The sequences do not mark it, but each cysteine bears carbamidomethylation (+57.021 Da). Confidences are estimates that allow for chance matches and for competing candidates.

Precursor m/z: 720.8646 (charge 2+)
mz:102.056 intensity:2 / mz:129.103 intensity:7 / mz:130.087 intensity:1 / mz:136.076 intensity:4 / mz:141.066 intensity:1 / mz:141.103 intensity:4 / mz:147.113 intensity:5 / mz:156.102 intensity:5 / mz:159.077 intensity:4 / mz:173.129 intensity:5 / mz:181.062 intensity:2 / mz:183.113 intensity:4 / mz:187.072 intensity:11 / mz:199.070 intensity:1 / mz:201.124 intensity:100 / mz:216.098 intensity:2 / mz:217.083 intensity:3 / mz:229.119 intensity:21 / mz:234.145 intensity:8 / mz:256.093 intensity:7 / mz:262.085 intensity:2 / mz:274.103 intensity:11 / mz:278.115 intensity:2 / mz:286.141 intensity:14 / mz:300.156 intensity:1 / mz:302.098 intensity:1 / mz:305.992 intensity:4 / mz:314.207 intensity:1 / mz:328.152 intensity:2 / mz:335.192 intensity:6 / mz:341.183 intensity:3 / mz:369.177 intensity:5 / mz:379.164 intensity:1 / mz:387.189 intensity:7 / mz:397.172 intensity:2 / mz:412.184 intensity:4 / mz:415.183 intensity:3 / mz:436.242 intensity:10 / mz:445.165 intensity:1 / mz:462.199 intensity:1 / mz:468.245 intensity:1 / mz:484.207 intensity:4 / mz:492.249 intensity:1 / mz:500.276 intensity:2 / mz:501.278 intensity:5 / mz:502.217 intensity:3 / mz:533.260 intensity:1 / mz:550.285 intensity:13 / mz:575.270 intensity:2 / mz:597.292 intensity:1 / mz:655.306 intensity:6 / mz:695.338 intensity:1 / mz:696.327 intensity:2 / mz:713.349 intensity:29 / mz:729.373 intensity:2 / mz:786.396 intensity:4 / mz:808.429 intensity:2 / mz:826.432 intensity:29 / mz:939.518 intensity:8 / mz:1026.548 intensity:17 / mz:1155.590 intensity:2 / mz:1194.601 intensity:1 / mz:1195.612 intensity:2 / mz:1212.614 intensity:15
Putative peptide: DIGESIIYNTTSK (confidence 0.99)
Precursor mass error: +0.2 ppm
Bonds covered: 11 of 12
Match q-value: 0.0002
Measured neutral mass: 1439.715 Da
Annotation:
m/z 147.113: y1
m/z 234.145: y2
m/z 335.192: y3
m/z 436.242: y4
m/z 550.285: y5
m/z 713.349: y6
m/z 826.432: y7
m/z 939.518: y8
m/z 1026.548: y9
m/z 1155.590: y10
m/z 1212.614: y11
m/z 229.119: b2
m/z 286.141: b3
m/z 415.183: b4
m/z 502.217: b5
m/z 129.103: y1-H2O
m/z 130.087: y1-NH3
m/z 533.260: y5-NH3
m/z 695.338: y6-H2O
m/z 696.327: y6-NH3
m/z 808.429: y7-H2O
m/z 1194.601: y11-H2O
m/z 397.172: b4-H2O
m/z 484.207: b5-H2O
m/z 597.292: b6-H2O
m/z 201.124: a2
m/z 387.189: a4
m/z 159.077: int. GE-CO
m/z 187.072: int. GE
m/z 199.070: int. ES-H2O
m/z 216.098: int. NT
m/z 217.083: int. ES
m/z 256.093: int. GES-H2O
m/z 274.103: int. GES
m/z 278.115: int. YN
m/z 300.156: int. IGE
m/z 314.207: int. SII
m/z 379.164: int. YNT
m/z 492.249: int. IYNT
m/z 102.056: E immonium
m/z 136.076: Y immonium
m/z 1195.612: y11-H2O M+1

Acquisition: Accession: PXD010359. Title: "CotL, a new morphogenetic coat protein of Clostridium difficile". The sample derives from Clostridioides difficile 630. Sample conditions: strain: 630; material: spores; extract: total spore proteins, urea 8 M. Proteins were digested with trypsin. Precursors were fragmented using HCD; instrument: Q Exactive HF.